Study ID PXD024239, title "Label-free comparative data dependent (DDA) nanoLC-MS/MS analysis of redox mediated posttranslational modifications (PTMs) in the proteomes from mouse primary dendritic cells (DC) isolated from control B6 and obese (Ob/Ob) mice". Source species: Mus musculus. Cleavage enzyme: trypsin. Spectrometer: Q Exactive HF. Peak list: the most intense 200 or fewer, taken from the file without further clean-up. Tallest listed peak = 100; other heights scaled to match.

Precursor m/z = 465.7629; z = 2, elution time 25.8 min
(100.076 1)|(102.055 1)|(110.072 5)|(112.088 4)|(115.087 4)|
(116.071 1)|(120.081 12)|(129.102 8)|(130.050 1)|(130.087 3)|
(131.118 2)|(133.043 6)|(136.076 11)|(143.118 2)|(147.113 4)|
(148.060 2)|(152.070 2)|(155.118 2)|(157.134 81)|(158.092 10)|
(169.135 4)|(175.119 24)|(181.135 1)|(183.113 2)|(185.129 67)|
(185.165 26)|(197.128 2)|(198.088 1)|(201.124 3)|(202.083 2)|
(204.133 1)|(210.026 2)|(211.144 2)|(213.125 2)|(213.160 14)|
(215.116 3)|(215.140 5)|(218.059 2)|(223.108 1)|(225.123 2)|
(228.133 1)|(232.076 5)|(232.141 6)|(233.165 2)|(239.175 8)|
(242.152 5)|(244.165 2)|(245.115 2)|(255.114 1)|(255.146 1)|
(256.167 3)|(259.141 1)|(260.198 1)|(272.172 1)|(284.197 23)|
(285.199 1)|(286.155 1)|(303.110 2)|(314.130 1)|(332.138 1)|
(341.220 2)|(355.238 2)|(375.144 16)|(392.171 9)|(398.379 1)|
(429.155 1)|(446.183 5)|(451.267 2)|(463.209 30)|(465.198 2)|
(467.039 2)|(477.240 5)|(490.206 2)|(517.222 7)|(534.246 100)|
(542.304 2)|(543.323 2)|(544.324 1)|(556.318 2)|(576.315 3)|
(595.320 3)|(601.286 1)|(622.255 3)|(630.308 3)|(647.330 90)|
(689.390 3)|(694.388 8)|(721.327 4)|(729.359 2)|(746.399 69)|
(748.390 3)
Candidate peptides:
  AIVLAAC(cam)GR (very high, 99%)
PTMs: carbamidomethylation on C7
Formula: C39H71N13O11S
Theoretical neutral mass: 929.5117 Da
Bond coverage: 7 of 8
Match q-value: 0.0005
Precursor neutral mass: 929.511 Da
Order not fixed by the main ion series: A1-I2
Marked peaks:
175.119	y1 +R
232.141	y2 +G
392.171	y3 +C(cam)
463.209	y4 +A
534.246	y5 +A
647.330	y6 +L
746.399	y7 +V
185.129	b2 +AI
284.197	b3 +V
158.092	y1-17
215.116	y2-17
375.144	y3-17
446.183	y4-17
517.222	y5-17
630.308	y6-17
157.134	a2
185.165	IV-28 internal
213.160	IV internal
218.059	C(cam)G internal
232.076	AC(cam) internal
256.167	LAA internal
303.110	AAC(cam) internal
112.088	immonium R-17
133.043	immonium C(cam)
285.199	b3 isotope